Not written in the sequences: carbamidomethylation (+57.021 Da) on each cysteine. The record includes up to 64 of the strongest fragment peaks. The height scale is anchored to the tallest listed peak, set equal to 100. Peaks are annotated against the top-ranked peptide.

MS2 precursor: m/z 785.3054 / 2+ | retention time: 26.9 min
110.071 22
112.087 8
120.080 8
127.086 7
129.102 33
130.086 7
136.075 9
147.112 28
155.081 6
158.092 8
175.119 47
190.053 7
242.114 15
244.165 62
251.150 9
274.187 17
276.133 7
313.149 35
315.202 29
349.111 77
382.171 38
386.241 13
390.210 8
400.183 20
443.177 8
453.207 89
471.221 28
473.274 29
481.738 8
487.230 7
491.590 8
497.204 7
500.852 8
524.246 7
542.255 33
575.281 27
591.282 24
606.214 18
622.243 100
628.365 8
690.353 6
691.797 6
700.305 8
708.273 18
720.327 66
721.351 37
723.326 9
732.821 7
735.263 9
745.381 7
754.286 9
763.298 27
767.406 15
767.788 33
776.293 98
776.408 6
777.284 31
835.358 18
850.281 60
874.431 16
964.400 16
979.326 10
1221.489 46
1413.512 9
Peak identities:
  175.119 y1 +R
  390.210 y4 +TGG
  591.282 y6 +SN
  720.327 y7 +E
  835.358 y8 +D
  964.400 y9 +E
  1221.489 y12 +GAE
  708.273 y14^2+ +GD[Cation:Na]
  155.081 b2 +GP
  349.111 b4 +GD[Cation:Na]
  606.214 b7 +GAE
  735.263 b8 +E
  850.281 b9 +D
  979.326 b10 +E
  158.092 y1-NH3
  487.230 y5-NH3
  127.086 a2
  776.293 p-H2O^2+
  112.087 Imm-R-NH3
Rank 1: GPGDGAEEDESNTGGR and a sodium ion in place of a proton (+21.982 Da), position not fixed by the fragments - 90%
Organism: Mus musculus

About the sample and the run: The sample analysed here came from Mus musculus. Experimental condition: genotype: wild type. The digesting enzyme was trypsin. Instrument: Q Exactive Plus; fragmentation: HCD.